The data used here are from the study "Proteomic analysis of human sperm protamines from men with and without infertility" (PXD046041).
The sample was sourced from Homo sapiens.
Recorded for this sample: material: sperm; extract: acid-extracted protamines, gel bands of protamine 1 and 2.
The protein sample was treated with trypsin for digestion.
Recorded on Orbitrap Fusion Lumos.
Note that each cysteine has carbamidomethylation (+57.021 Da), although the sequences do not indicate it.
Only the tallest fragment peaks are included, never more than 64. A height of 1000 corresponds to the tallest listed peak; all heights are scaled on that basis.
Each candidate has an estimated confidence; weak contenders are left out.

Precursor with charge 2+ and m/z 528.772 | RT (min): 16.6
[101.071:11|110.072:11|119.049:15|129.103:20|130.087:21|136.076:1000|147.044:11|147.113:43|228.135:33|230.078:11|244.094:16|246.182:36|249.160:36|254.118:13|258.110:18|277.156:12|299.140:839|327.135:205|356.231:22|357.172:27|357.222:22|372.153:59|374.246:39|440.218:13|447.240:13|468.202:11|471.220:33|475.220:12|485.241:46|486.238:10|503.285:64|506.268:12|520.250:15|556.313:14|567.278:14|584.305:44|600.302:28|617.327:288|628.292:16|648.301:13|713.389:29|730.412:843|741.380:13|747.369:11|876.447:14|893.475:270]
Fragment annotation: 101.07 (imm Q) | 129.10 (y1-H2O) | 130.09 (y1-NH3) | 136.08 (imm Y) | 147.11 (y1) | 228.14 (LN internal) | 244.09 (NE internal) | 246.18 (y2) | 249.16 (YL-CO internal) | 258.11 (EQ internal) | 277.16 (YL internal) | 299.14 (a2) | 327.14 (b2) | 356.23 (y3-H2O) | 372.15 (NEQ internal) | 440.22 (b3) | 447.24 (y7 2+) | 471.22 (NEQV internal) | 503.29 (y4) | 600.30 (y5-NH3) | 617.33 (y5) | 713.39 (y6-NH3) | 730.41 (y6) | 876.45 (y7-NH3) | 893.48 (y7)
Best match: YYLNEQVK [0.99]
Matched intensity: 91%; Bonds covered: 6 of 7; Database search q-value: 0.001; Taxon: Homo sapiens; Measured neutral mass: 1055.529 Da; Order not fixed by the main ion series: E5-Q6